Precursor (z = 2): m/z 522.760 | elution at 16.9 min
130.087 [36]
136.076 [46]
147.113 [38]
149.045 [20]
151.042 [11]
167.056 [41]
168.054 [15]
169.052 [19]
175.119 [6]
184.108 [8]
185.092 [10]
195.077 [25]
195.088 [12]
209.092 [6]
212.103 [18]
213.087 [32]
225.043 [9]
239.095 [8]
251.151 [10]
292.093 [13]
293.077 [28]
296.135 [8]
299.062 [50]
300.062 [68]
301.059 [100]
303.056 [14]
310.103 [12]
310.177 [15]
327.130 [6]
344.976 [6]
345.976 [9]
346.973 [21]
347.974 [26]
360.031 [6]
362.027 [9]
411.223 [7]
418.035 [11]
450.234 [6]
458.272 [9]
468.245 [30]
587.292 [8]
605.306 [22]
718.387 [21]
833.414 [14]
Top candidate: NPDIHGTYK [firm, 99%]
Intensity explained: 36% | Cleavages seen: 7 of 8 | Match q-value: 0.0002 | Observed mass: 1043.505 Da
Annotation: 136.076: immonium Y, 147.113: y_1, 130.087: y_1-NH3, 468.245: y_4, 195.077: b_2-NH3, 605.306: y_5, 718.387: y_6, 212.103: b_2, 310.177: y_2, 833.414: y_7, 310.103: b_3-NH3, 587.292: y_5-H2O, 296.135: HGT internal, 184.108: a_2, 411.223: y_3, 327.130: b_3, 450.234: y_4-H2O

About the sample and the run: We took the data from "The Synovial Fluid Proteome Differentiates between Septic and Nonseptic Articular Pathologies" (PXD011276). This one is from Equus caballus. Experimental condition: material: synovial fluid; health: osteoarthritis; extract: ProteoMiner low-abundance protein enrichment, on-bead tryptic digest. The enzyme used for digestion was trypsin. Spectrometer: Q Exactive.